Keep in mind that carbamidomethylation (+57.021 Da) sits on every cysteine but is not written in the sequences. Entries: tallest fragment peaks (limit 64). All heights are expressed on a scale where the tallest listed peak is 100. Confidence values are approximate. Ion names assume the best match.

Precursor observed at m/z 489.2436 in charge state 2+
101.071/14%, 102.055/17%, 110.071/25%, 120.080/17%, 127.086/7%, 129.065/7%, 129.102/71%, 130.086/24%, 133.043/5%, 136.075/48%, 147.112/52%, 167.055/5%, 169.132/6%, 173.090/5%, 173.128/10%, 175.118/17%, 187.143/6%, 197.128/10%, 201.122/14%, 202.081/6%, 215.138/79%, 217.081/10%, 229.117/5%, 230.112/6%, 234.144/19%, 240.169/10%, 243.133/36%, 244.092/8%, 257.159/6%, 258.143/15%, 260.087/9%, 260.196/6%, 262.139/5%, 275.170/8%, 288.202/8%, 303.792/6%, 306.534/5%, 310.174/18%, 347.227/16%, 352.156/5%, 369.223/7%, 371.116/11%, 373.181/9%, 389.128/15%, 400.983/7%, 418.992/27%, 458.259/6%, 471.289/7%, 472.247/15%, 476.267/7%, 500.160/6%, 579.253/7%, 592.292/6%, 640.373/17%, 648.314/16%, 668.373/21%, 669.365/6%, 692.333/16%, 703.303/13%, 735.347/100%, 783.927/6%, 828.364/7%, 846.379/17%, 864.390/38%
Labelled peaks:
102.055  imm. E
129.102  y1-H2O
130.086  y1-NH3
147.112  y1
215.138  a2
234.144  y2
243.133  b2
260.087  int. SGD
347.227  y3
389.128  int. ESGD
458.259  y4-H2O
476.267  y4
648.314  y6
735.347  y7
846.379  y8-H2O
864.390  y8
Best candidate: IESGDELSK, firm, 99%
Mods: none | Error: +1.4 ppm | Matched intensity: 50% | Backbone bonds with an ion: 7 of 8 | From protein: Coactosin-like protein (LOC116289870, A0A6P8HC14) | Residues the ladder does not order: G4-D5

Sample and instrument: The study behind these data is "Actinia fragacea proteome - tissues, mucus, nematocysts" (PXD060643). This one is from Actinia fragacea. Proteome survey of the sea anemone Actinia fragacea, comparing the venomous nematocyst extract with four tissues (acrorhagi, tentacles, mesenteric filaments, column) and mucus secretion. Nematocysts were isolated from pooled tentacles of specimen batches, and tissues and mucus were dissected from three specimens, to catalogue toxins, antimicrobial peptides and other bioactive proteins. Proteolysis was carried out with trypsin. Spectrometer: Q Exactive HF.